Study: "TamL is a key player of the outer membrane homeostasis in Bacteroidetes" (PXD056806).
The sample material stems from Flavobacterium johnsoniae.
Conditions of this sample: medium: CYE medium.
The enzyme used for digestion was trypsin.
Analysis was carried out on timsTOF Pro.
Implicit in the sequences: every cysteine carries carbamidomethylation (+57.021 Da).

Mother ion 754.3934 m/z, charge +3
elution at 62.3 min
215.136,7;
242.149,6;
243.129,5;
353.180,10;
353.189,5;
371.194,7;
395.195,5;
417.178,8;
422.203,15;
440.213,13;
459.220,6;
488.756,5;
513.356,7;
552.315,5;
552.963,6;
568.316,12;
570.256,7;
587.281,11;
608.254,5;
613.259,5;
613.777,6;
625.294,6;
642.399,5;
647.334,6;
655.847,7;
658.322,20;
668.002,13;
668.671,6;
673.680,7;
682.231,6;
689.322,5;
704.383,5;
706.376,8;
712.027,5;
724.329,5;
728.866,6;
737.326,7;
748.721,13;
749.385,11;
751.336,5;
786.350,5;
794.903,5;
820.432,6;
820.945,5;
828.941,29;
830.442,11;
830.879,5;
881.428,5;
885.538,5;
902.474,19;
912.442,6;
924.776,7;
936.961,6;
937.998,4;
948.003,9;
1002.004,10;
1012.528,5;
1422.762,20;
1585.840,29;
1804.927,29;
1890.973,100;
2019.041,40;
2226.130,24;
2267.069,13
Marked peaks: int. LQ 242.149 | b3-H2O 353.180 | b3 371.194 | b4-H2O 440.213 | y4 513.356 | y9²⁺ 568.316 | b5-H2O 587.281 | y5 642.399 | b6-H2O 658.322 | y17³⁺ 673.680 | p-NH3³⁺ 748.721 | y14-NH3²⁺ 820.432 | y14²⁺ 828.941 | y15²⁺ 902.474 | y12 1422.762 | y13 1585.840 | y16 1890.973 | y17 2019.041
Candidates, best first:
1) ELQSFAYISSHDLQEPLRK [99%]
Chemical formula: C101H157N27O32; Monoisotopic mass: 2260.1488 Da; Matched intensity: 51%; Cleavages seen: 9 of 18; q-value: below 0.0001; Residues whose order the peaks leave open: E1-L2, I8-S10, H11-Q14, P16-K19